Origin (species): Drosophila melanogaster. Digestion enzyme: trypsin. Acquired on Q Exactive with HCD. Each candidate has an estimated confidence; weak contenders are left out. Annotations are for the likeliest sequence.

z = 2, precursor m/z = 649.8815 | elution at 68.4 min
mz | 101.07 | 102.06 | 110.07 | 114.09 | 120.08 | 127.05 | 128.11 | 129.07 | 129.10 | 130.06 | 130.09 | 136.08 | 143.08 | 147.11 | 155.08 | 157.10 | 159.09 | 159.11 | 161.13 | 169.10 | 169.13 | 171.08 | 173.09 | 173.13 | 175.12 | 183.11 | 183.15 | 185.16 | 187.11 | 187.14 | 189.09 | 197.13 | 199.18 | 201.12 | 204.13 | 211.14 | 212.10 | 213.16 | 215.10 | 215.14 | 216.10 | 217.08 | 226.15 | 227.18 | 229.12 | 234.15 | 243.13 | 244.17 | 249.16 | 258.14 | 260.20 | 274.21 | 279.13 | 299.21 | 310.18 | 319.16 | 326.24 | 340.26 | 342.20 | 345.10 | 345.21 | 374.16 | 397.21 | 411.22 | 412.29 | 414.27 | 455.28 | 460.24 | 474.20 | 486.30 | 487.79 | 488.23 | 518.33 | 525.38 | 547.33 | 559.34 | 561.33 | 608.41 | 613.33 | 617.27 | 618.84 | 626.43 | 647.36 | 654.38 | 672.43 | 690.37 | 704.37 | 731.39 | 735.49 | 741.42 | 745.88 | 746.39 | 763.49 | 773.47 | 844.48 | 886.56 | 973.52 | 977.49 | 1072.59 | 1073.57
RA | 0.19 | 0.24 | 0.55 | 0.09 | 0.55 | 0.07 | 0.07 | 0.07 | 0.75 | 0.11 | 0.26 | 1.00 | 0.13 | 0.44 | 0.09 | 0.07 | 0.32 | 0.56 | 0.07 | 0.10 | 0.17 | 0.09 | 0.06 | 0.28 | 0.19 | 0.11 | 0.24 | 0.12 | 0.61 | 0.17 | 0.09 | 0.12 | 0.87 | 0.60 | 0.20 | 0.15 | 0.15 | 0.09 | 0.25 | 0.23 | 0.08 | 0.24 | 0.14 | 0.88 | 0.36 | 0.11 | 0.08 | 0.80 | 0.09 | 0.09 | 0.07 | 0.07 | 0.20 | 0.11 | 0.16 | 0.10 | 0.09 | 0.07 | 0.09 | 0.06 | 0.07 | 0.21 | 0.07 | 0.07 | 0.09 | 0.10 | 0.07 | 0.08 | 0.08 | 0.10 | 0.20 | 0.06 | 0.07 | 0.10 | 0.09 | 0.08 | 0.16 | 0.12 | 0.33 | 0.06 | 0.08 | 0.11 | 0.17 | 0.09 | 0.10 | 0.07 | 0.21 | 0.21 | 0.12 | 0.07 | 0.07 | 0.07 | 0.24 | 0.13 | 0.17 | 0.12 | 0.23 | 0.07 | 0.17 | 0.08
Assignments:
147.11  y1
244.17  y2
414.27  y4
731.39  y7
844.48  y8
973.52  y9
1072.59  y10
227.18  b2
326.24  b3
455.28  b4
129.10  y1-H2O
130.09  y1-NH3
226.15  y2-H2O
199.18  a2
342.20  int(LVE)
102.06  imm E
Interpretation: LLVEITTDGIPK, very strong
Modified residues: none
Monoisotopic mass: 1297.7493 Da
Mass error: -0.7 ppm
Cleavages seen: 7 of 11
Protein match: Zinc finger 30C (zf30C, O44122)
Precursor neutral mass: 1297.748 Da
Order not fixed by the main ion series: T6-D8, G9-I10